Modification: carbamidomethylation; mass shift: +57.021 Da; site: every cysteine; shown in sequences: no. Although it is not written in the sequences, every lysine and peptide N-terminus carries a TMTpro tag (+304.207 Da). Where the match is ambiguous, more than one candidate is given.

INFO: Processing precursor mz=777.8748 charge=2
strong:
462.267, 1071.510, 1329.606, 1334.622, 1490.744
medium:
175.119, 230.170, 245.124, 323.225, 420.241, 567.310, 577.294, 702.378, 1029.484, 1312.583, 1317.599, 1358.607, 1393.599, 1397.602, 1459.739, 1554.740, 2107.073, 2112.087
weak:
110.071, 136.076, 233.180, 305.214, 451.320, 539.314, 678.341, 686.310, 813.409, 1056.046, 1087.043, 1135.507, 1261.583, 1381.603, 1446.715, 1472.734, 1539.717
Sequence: DFYM[+15.9949]TDSISR
Reliability: 0.99
Close rivals: none in contention
Modifications: oxidation on M4; Chemical formula: C61[13C]7H104N14[15N]2O23S; Theoretical neutral mass: 1553.7356 Da; Error: -0.4 ppm; Source protein: NADH-ubiquinone oxidoreductase 75 kDa subunit, mitochondrial (Ndufs1, Q66HF1); Organism: Rattus norvegicus; Precursor neutral mass: 1553.735 Da; Stretches of unproven order: Y3-M4, S7-S9
Peak assignments:
  175.119 y1
  462.267 y4
  577.294 y5
  678.341 y6
  1135.507 y9
  420.241 b1
  567.310 b2
  245.124 y2-17
  1071.510 y9-64
  813.409 b4-64
  1029.484 b6-64
  539.314 a2
  702.378 a3
  1554.740 precursor
  136.076 imm. Y
  305.214 tag ion

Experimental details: The sample derives from Rattus norvegicus. Digested with trypsin. MS instrument: Q Exactive HF.